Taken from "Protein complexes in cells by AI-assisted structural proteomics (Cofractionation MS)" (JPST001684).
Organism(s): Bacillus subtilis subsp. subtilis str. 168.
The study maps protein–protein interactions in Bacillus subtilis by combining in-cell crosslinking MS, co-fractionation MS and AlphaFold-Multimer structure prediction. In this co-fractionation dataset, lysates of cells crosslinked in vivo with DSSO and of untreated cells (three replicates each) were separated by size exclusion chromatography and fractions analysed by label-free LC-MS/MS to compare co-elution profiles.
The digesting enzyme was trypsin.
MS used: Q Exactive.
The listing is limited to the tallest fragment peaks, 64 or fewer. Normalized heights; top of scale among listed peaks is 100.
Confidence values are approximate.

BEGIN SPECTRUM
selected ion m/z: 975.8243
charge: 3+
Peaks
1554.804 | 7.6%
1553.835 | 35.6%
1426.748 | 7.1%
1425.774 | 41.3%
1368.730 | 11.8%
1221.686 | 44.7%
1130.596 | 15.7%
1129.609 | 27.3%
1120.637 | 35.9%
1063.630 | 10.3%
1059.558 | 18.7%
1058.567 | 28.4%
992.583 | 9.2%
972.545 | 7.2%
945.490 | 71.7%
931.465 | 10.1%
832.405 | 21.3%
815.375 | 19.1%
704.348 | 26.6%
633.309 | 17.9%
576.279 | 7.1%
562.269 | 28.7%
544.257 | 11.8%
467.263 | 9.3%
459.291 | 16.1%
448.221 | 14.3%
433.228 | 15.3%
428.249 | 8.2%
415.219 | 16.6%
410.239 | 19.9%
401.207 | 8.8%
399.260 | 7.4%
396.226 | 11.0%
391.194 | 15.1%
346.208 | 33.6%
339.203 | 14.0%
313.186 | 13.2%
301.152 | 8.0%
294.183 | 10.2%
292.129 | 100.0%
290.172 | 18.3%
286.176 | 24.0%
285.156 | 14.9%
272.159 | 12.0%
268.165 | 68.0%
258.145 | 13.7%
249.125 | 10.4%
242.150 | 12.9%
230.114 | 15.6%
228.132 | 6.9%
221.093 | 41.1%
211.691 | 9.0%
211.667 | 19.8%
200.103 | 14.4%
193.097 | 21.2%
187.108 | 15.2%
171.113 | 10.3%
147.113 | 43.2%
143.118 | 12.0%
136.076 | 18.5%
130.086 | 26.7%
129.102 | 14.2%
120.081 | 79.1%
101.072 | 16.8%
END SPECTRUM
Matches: {"GYAVGQFNLNNLEFTQAILQAAEE[+14.0157]E[+14.0157]K": "90%"}
Modified residues: methylation on E24 and methylation on E25; Matched intensity: 60%; Bond coverage: 15 of 25; Protein: Probable fructose-bisphosphate aldolase (fbaA, P13243); Protein's organism: Bacillus subtilis; Measured neutral mass: 2924.451 Da
Fragment matches: 147.113 is y1+ | 290.172 is y2+ | 433.228 is y3+ | 562.269 is y4+ | 633.309 is y5+ | 704.348 is y6+ | 832.405 is y7+ | 945.490 is y8+ | 1058.567 is y9+ | 1129.609 is y10+ | 221.093 is b2+ | 292.129 is b3+ | 391.194 is b4+ | 448.221 is b5+ | 576.279 is b6+ | 129.102 is y1-H2O+ | 130.086 is y1-NH3+ | 272.159 is y2-H2O+ | 415.219 is y3-H2O+ | 544.257 is y4-H2O+ | 815.375 is y7-NH3+ | 193.097 is a2+ | 143.118 is internal-AV-CO | 171.113 is internal-AV | 200.103 is internal-QA | 228.132 is internal-NL | 230.114 is internal-TQ | 242.150 is internal-LQ | 249.125 is internal-FT | 285.156 is internal-VGQ | 301.152 is internal-TQA | 313.186 is internal-QAI | 101.072 is imm. Q | 120.081 is imm. F | 136.076 is imm. Y